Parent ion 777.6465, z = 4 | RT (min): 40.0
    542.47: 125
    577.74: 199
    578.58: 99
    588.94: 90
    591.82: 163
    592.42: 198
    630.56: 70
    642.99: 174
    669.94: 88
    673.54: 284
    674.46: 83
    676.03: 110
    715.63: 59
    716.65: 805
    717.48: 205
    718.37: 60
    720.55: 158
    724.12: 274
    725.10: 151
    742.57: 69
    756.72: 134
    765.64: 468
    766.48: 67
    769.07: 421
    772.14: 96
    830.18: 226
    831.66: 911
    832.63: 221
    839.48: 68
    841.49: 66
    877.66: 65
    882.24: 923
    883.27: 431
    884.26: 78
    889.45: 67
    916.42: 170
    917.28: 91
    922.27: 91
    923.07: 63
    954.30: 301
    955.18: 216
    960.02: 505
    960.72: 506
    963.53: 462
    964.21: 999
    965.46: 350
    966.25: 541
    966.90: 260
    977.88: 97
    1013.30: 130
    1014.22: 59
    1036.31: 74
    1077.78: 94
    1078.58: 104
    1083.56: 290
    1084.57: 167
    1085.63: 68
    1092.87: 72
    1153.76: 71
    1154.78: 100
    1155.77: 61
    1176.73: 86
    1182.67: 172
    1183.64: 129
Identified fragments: 882.24 = y(15)++, 831.66 = y(14)++, 716.65 = y(12)++, 966.25 = y(25)+++, 765.64 = b(14)-H2O++, 963.53 = y(16)++, 1083.56 = b(10), 724.12 = b(13)++, 830.18 = b(15)-H2O++, 717.48 = y(6), 642.99 = y(16)+++, 1182.67 = b(11), 1084.57 = b(10) isotope, 756.72 = y(19)+++, 1013.30 = y(17)++, 1183.64 = b(11) isotope, 676.03 = y(17)+++, 772.14 = y(13)-H2O++, 1077.78 = y(18)++, 1153.76 = y(10)-H2O, 841.49 = b(8), 718.37 = y(6) isotope
Call: VIMVDDPALEVYTTEPYVHAFTEIINK, probability 90%
Modifications: none
Error: -0.1 ppm
Explained intensity: 46%
Protein match: Electron transfer flavoprotein subunit alpha (B2M23_01170, A0A0U3GD27)
Position in protein: 66-92
Observed mass: 3106.557 Da
Order not fixed by the main ion series: V1-I2, M3-A8, T14-E15, P16-F21, T22-K27

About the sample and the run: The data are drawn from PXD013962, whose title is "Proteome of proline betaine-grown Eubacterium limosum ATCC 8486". Source species: Eubacterium limosum. The study asks which enzymes let the human gut acetogen Eubacterium limosum demethylate proline betaine to N-methyl proline. Cells grown on defined medium with proline betaine were profiled by proteomics, and the proteomes were compared with lactate-grown cells to find the proline betaine:tetrahydrofolate methyltransferase system. Conditions of this sample: strain: ATCC 8486; material: cells; medium: defined medium with 50 mM proline betaine; treatment: growth substrate proline betaine. The protease used was trypsin. The peptides were measured on Orbitrap Fusion. Low-resolution MS/MS; allow 0.5 m/z on fragment masses.